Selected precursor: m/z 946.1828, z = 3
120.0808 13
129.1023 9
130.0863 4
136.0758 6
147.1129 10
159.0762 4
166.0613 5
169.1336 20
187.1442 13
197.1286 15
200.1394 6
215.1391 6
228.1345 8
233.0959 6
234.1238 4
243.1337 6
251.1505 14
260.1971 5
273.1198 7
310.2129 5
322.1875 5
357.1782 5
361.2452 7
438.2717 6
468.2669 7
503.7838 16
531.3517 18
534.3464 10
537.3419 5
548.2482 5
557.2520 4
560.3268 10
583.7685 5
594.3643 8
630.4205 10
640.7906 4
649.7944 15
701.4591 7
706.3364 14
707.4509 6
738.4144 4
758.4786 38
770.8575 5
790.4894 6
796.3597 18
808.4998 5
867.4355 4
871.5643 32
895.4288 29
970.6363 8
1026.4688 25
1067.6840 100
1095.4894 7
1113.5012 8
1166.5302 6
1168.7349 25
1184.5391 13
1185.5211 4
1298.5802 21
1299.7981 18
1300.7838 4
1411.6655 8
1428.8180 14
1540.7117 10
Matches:
1. LLFRPGGHGALIENLNDLDADVVFIK (60%)
Matched peaks: immonium F = 120.0808; y(1)-H2O = 129.1023; y(1)-NH3 = 130.0863; y(1) = 147.1129; y(2) = 260.1971; b(9)++ = 468.2669; b(10)++ = 503.7838; b(11)++ = 560.3268; b(14)++ = 738.4144

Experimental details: Proteolysis: trypsin. Mass spectrometer Q Exactive HF, fragmentation HCD.